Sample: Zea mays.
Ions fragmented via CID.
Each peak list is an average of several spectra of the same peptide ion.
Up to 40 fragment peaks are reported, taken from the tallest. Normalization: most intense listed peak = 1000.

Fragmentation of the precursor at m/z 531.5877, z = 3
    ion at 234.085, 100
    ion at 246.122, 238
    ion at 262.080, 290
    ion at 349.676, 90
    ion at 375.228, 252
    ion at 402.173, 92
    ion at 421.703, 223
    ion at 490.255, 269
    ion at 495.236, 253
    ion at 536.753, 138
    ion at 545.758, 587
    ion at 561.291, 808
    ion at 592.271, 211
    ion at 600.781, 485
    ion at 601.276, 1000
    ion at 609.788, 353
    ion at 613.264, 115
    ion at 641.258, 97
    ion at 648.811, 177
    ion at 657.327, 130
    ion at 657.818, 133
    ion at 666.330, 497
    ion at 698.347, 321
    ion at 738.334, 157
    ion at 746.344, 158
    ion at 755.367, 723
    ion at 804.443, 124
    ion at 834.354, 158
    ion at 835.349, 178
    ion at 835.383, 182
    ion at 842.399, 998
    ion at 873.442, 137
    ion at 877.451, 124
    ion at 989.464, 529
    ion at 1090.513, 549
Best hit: TC[+57.0215]LQTFSGHADTVR, almost certain, 99%
Monoisotopic mass: 1591.7413 Da | Intensity explained: 83% | Backbone bonds with an ion: 11 of 13 | Residues whose order the peaks leave open: T12-R14
Peak annotations: a2 (234.085); b2 (262.080); y6²⁺ (349.676); y3 (375.228); internal C[+57.0215]LQ (402.173); y8²⁺ (421.703); y4 (490.255); y9²⁺ (495.236); y10-H2O²⁺ (536.753); y10²⁺ (545.758); y5 (561.291); y11-H2O²⁺ (600.781); y11-NH3²⁺ (601.276); y11²⁺ (609.788); y12-H2O²⁺ (657.327); y12-NH3²⁺ (657.818); y12²⁺ (666.330); y6 (698.347); y13²⁺ (746.344); y7 (755.367); y8 (842.399); y9 (989.464); y10 (1090.513)